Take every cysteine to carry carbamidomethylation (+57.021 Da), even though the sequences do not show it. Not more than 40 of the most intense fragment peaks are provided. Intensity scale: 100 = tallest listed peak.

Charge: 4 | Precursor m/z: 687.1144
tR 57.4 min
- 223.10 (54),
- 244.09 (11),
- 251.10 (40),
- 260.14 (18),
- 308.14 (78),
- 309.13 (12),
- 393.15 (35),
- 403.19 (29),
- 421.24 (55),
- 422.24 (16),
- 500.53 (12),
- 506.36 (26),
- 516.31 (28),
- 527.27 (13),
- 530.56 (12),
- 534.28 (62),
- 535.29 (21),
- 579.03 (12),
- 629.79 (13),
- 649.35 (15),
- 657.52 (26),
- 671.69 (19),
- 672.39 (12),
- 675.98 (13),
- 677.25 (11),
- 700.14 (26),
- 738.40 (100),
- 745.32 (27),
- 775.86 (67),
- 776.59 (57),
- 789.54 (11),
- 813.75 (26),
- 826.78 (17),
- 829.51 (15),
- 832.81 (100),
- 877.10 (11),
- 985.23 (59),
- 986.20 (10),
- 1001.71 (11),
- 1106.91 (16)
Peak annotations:
223.10 a2
251.10 b2
260.14 y2
308.14 b3
403.19 b4-H2O
421.24 b4
422.24 b4 13C
516.31 b5-H2O
534.28 b5
535.29 b5 13C
649.35 b6
671.69 y12++
738.40 y19+++
745.32 y13++
775.86 y20+++
813.75 y21+++
829.51 b22+++
832.81 y22+++
877.10 y15++
985.23 y17++
1001.71 y9
1106.91 y19++
First choice: SYGLLDQN[Deamidated]TYTFLVKPTANKTEIK, probability 0.70; else SYGLLDQ[Deamidated]NTYTFLVKPTANKTEIK, probability 0.15; else SYGLLDQNTYTFLVKPTAN[Deamidated]KTEIK, probability 0.05
Protein: Large ribosomal subunit protein uL23 (rplW, U1ETM8) | Location: 22-45 | Organism: Cutibacterium granulosum | Neutral mass: 2744.428 Da

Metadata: The sample material stems from Cutibacterium granulosum DSM 20700. The proteins were cleaved with trypsin. Mass spectrometer Orbitrap Fusion Lumos, fragmentation CID. Low-resolution MS/MS; allow 0.5 m/z on fragment masses.